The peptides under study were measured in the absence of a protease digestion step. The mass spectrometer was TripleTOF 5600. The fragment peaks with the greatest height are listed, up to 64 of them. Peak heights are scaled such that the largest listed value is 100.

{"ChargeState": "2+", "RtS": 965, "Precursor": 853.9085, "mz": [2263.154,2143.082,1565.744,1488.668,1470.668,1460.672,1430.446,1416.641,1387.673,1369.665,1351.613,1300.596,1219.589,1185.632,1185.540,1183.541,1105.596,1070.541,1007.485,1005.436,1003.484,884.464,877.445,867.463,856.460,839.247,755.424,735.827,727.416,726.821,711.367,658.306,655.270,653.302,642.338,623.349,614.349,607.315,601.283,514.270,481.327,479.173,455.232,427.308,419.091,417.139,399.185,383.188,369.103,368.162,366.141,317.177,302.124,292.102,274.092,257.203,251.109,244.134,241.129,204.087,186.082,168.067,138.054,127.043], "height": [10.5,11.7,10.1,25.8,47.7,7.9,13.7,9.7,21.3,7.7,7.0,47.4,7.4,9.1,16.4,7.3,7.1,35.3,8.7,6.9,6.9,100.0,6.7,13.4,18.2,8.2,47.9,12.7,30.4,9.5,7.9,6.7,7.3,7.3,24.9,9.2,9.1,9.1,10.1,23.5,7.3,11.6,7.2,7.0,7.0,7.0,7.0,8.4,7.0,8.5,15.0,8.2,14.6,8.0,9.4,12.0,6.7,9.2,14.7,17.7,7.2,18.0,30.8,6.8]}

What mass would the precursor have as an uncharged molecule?
1705.802 Da [(m/z − 1.00728) × 2].

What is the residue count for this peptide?
14 residues long.

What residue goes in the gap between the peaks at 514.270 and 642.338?
Observed 128.068, residue mass 128.059, matched to glutamine (Q).

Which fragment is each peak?
b4 514.27, b5 642.34, b6 755.42, b7 884.46, b8 1070.54, b10 1300.60, b12 1488.67, b2-NH3 241.13, b12-H2O 1470.67, b12-H2O^2+ 735.83, a12 1460.67, WDD internal 417.14

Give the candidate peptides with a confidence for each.
TRQQQLEWDDSTLS
Posterior probability: 99%